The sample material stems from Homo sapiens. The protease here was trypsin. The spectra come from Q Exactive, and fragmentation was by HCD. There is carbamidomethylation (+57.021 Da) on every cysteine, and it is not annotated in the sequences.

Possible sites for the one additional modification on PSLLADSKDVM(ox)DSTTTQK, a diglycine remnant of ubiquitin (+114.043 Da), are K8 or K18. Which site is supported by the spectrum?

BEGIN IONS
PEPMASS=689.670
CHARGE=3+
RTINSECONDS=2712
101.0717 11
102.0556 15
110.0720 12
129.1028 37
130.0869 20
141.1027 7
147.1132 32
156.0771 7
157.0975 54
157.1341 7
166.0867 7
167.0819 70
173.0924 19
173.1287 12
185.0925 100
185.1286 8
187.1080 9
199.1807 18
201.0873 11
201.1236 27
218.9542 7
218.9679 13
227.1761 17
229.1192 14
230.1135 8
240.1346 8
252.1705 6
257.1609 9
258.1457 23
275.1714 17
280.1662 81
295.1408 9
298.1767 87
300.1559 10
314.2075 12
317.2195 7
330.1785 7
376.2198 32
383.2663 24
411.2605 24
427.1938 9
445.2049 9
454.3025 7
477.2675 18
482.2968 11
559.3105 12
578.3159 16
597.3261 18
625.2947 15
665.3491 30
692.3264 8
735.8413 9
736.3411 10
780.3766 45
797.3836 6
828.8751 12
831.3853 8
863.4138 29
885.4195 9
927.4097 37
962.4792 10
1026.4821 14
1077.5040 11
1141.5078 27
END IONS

K8 accounts for y1 at 147.1132, y3 at 376.2198 and y8 at 927.4097, which K18 cannot do. The site of modification is K8; the peptide is PSLLADSK(gg)DVM(ox)DSTTTQK.

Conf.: 0.99
Explained peaks: 147.1132 y1, 275.1714 y2, 376.2198 y3, 477.2675 y4, 578.3159 y5, 665.3491 y6, 780.3766 y7, 927.4097 y8, 1026.4821 y9, 1141.5078 y10, 692.3264 y11²⁺, 735.8413 y12²⁺, 828.8751 y14²⁺, 885.4195 y15²⁺, 185.0925 b2, 298.1767 b3, 411.2605 b4, 482.2968 b5, 597.3261 b6, 129.1028 y1-H2O, 130.0869 y1-NH3, 257.1609 y2-H2O, 258.1457 y2-NH3, 863.4138 y8-CH4SO, 962.4792 y9-CH4SO, 1077.5040 y10-CH4SO, 167.0819 b2-H2O, 280.1662 b3-H2O, 736.3411 b13-H2O²⁺, 157.0975 a2, 383.2663 a4, 454.3025 a5, 157.1341 int LA-CO, 173.1287 int SL-CO, 185.1286 int LA, 199.1807 int LL-CO, 201.1236 int SL, 227.1761 int LL, 230.1135 int TQ, 300.1559 int LAD, 314.2075 int SLL, 330.1785 int SK(gg), 427.1938 int DSK(gg)-H2O, 445.2049 int DSK(gg), 101.0717 immonium Q